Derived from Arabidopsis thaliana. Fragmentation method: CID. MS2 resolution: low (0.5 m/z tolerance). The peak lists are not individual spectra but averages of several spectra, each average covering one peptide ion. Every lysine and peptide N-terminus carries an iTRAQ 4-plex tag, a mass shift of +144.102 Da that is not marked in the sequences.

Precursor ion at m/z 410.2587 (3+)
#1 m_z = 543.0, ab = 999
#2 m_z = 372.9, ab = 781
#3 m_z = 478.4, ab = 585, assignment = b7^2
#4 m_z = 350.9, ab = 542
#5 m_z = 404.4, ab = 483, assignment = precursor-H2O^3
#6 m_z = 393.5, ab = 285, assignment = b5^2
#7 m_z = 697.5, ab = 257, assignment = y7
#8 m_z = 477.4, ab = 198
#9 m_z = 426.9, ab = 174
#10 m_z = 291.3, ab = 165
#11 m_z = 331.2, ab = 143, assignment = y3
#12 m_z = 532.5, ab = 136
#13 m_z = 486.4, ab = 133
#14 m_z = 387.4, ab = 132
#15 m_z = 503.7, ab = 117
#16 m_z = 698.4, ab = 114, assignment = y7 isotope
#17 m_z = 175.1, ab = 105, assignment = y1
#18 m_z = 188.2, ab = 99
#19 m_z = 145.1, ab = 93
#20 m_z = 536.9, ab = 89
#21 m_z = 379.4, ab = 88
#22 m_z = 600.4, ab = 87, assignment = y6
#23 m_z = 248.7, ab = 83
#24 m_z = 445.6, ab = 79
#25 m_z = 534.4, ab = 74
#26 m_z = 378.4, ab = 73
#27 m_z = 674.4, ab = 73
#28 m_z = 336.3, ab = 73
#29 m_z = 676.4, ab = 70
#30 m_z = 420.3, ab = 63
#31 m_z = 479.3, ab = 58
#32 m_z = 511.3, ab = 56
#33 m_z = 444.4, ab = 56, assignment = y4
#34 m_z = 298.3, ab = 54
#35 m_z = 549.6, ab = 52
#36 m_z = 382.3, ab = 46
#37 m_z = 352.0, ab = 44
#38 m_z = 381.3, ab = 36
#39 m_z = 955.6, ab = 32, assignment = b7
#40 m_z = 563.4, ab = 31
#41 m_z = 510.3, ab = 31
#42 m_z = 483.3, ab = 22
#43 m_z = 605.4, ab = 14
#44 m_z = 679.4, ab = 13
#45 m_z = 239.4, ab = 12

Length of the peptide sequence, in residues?
9 amino acid residues.

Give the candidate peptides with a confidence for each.
DKPVGLGVR [99%]

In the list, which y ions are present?
y1, y3, y4, y6 and y7.